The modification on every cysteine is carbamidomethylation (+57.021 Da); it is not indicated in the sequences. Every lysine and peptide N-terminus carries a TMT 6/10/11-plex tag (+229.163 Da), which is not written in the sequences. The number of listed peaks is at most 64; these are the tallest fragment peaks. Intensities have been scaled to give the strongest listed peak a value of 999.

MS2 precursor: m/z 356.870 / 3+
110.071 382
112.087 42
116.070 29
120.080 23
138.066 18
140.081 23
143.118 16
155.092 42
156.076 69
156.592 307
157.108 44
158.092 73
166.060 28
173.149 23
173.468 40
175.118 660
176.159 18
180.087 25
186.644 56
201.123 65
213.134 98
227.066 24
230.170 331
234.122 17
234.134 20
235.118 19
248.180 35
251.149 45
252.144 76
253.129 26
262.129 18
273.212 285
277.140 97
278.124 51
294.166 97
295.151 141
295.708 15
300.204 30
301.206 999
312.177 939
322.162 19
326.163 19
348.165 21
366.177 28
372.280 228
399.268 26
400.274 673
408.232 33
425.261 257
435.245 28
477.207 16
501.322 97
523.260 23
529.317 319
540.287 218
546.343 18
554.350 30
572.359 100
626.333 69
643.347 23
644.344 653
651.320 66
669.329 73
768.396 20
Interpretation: AVEDIHR
Est. probability: 99%
Chemical formula: C43[13C]4H78N13[15N]O14; Calculated mass: 1067.5926 Da; Explained intensity: 86%; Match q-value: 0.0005
Peak assignments:
- 110.071: H immonium
- 112.087: R-NH3 immonium
- 156.592: y2++
- 157.108: y1-H2O+
- 158.092: y1-NH3+
- 175.118: y1+
- 213.134: y3++
- 230.170: cleaved tag
- 251.149: internal-IH
- 273.212: a1+
- 294.166: y2-H2O+
- 295.151: y2-NH3+
- 301.206: b1+
- 312.177: y2+
- 326.163: y5-H2O++
- 366.177: internal-DIH
- 372.280: a2+
- 400.274: b2+
- 408.232: y3-NH3+
- 425.261: y3+
- 501.322: a3+
- 523.260: y4-NH3+
- 529.317: b3+
- 540.287: y4+
- 626.333: b4-H2O+
- 644.344: b4+
- 651.320: y5-H2O+
- 669.329: y5+
- 768.396: y6+

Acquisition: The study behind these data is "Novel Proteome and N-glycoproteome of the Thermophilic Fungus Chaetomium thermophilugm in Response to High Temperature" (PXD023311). Source species: Thermochaetoides thermophila. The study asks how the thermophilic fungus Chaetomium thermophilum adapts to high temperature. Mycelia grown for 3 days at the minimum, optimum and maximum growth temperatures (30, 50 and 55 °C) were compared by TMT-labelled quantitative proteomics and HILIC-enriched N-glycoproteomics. Sample details: strain: CGMCC 3.17990; material: mycelium; medium: CCM medium; time: 3 days growth; temperature: 30, 50 and 55 °C mixed in one TMT set; fraction: 5. The peptides result from digestion with trypsin. MS instrument: Q Exactive Plus | fragmentation: HCD.